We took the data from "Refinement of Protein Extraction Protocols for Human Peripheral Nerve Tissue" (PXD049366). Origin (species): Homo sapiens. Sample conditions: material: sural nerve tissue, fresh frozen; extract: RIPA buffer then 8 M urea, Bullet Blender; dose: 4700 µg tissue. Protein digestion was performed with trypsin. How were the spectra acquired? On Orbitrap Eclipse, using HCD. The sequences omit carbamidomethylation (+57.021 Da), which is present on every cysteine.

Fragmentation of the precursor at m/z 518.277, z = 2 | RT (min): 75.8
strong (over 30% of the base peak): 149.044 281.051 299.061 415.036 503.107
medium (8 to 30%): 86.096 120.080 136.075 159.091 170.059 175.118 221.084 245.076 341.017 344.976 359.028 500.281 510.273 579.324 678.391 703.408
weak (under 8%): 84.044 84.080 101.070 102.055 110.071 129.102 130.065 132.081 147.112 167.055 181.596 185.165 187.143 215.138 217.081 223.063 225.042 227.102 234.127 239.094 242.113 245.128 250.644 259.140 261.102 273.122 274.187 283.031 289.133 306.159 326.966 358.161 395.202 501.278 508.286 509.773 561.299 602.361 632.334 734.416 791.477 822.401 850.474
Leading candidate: DEIVALGYR
Match confidence: 85%
Not ruled out: none of these 15%
PTMs: none
Calculated monoisotopic mass: 1034.5397 Da
Share of listed intensity explained: 16%
Backbone bonds with an ion: 6 of 8
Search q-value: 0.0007
From protein: Coatomer subunit delta (ARCN1, P48444)
Location: 114-122
Order not fixed by the main ion series: D1-E2, G7-Y8
Fragment assignments:
  175.118 y1
  395.202 y3
  508.286 y4
  579.324 y5
  678.391 y6
  791.477 y7
  245.076 b2
  358.161 b3
  217.081 a2
  84.044 imm E-H2O
  86.096 imm L/I
  102.055 imm E
  136.075 imm Y